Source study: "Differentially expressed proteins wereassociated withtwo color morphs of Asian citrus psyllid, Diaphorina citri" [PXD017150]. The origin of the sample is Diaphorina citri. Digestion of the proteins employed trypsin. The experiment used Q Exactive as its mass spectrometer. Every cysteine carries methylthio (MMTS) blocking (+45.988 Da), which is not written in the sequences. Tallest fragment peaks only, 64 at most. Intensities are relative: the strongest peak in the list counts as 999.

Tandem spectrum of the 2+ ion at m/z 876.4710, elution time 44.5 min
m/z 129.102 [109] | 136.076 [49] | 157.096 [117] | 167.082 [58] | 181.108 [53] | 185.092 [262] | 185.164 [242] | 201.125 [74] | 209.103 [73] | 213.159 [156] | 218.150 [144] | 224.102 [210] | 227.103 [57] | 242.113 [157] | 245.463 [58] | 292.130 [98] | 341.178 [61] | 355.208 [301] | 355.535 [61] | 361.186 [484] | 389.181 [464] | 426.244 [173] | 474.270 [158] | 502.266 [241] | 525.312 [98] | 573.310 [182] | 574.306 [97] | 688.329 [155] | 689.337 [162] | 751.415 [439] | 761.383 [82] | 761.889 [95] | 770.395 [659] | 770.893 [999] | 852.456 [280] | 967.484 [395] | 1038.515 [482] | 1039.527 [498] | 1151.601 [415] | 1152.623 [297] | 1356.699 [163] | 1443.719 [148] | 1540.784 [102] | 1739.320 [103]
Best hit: VLPSGFLADTPEVAHAK
How sure: 99%
Competing matches: nothing close
PTMs: none; Chemical formula: C80H126N20O24; Observed mass: 1750.927 Da; Stretches of unproven order: V1-L2, P3-F6, P11-E12, A16-K17
Annotation: y2 218.150 | y3 355.208 | y4 426.244 | y5 525.312 | y7 751.415 | y8 852.456 | y9 967.484 | y10 1038.515 | y11 1151.601 | y15++ 770.395 | b2 213.159 | y1-H2O 129.102 | y2-NH3 201.125 | y15-H2O++ 761.383 | y15-NH3++ 761.889 | a2 185.164 | int(PS-CO) 157.096 | int(PS-H2O) 167.082 | int(AH-CO) 181.108 | int(PS) 185.092 | int(AH) 209.103 | int(PSG-H2O) 224.102 | int(PE) 227.103 | int(PSG) 242.113 | int(SGF) 292.130 | int(PSGF) 389.181 | int(PSGFL) 502.266 | y15++ M+1 770.893 | y10 M+1 1039.527